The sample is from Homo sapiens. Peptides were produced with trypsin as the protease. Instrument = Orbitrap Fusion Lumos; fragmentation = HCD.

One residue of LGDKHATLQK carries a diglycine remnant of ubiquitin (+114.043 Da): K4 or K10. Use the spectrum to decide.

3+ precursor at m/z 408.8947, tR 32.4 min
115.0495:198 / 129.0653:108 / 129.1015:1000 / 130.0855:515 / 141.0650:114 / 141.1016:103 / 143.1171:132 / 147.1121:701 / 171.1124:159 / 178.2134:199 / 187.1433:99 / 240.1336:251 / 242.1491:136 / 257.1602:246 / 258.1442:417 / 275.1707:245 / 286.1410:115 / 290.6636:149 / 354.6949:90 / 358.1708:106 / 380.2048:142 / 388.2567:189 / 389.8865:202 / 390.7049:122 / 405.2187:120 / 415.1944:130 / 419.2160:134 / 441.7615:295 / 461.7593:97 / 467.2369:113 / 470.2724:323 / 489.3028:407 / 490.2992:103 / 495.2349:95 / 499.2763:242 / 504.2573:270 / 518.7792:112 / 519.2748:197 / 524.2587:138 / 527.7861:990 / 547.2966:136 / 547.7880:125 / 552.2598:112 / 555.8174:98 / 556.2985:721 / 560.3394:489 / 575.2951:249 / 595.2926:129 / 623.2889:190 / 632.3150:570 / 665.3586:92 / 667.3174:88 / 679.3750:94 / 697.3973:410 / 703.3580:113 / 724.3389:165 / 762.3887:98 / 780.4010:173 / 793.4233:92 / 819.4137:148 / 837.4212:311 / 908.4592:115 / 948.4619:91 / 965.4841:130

The site of modification is K4; the peptide is LGDK[GG]HATLQK. K4, not K10, is consistent with y1 at 147.1121, y5 at 560.3394 and y6 at 697.3973.

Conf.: 99%
Explained peaks:
- 147.11: y1
- 275.17: y2
- 388.26: y3
- 489.30: y4
- 560.34: y5
- 697.40: y6
- 470.27: y7++
- 527.79: y8++
- 556.30: y9++
- 171.11: b2
- 286.14: b3
- 837.42: b7
- 419.22: b7++
- 129.10: y1-H2O
- 130.09: y1-NH3
- 257.16: y2-H2O
- 461.76: y7-NH3++
- 518.78: y8-H2O++
- 519.27: y8-NH3++
- 547.30: y9-H2O++
- 547.79: y9-NH3++
- 819.41: b7-H2O
- 467.24: b8-NH3++
- 143.12: a2
- 258.14: a3
- 242.15: int(LQ)
- 358.17: int(DK[GG])
- 380.20: int(K[GG]H)
- 415.19: int(GDK[GG])
- 495.23: int(DK[GG]H)